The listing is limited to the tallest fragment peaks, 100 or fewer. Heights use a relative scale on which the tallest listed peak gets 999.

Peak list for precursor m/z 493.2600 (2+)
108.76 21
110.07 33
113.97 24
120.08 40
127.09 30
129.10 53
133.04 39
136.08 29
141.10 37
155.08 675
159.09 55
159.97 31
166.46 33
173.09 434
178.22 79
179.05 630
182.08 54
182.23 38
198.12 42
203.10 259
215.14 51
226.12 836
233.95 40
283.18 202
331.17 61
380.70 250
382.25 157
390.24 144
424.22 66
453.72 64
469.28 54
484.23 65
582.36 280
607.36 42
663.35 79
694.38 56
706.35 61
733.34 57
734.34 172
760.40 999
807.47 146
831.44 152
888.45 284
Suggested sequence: PGAPGKVSIC(cam)
Probability: 99%
Elemental formula: C42H72N12O13S
Calculated mass: 984.5063 Da
Precursor mass error: -0.8 ppm
Explained intensity: 71%
Bonds covered: 7 of 9
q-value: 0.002
Precursor neutral mass: 984.505 Da
Cleavage: one end was not made by the enzyme
Residues the ladder does not order: G5-V7
Interpreted peaks:
127.09	a2
133.04	immonium C(cam)
155.08	b2
179.05	y1
198.12	a3
226.12	b3
283.18	PGK internal
380.70	y7++
382.25	PGKV internal
469.28	PGKVS internal
582.36	PGKVSI internal
607.36	b7
663.35	y6
694.38	b8
760.40	y7
807.47	b9
831.44	y8
888.45	y9

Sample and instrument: Recorded for this sample: run type: standard; material: synthetic tryptic peptide pool. Instrument used: Orbitrap Fusion ETD. Fragmentation used: HCD. The sample consists of synthetic peptides.